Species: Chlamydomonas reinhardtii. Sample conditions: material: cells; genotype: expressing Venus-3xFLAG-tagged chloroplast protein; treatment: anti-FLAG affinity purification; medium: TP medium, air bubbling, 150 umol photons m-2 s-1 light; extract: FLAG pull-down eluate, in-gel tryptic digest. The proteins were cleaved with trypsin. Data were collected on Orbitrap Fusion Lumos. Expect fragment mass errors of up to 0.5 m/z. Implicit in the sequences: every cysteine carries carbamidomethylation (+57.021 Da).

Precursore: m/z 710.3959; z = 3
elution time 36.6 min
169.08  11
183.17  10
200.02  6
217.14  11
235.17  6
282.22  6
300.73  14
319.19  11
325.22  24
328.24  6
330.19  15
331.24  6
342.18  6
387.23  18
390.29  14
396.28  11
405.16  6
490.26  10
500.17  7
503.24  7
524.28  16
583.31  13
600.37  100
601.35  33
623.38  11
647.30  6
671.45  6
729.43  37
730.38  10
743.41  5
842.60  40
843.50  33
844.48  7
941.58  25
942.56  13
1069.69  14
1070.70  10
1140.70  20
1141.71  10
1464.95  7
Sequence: GIFSLFPVQAQVLEPIASGR - almost certain, 99%
Elemental formula: C99H157N25O27 | Calculated mass: 2128.1681 Da | Precursor error: -1.0 ppm | Matched intensity: 68% | Protein match: RNA helicase (CHLRE_17g727700v5, A0A2K3CQR4) | Protein positions: 100-119 | Neutral mass: 2128.166 Da | Order not fixed by the main ion series: G1-S4, L5-F6, P7-Q9, S18-R20
Ion assignments:
  600.37 y6
  842.60 y8
  729.43 y7
  601.35 y6 isotope
  941.58 y9
  1140.70 y11
  387.23 b4-H2O
  390.29 y4
  1069.69 y10
  300.73 y6++
  583.31 y6-NH3
  942.56 y9 isotope
  319.19 y3
  730.38 y7 isotope
  1070.70 y10 isotope
  1141.71 y11 isotope
  490.26 a5
  1464.95 y14
  503.24 y5
  647.30 b6-H2O
  405.16 b4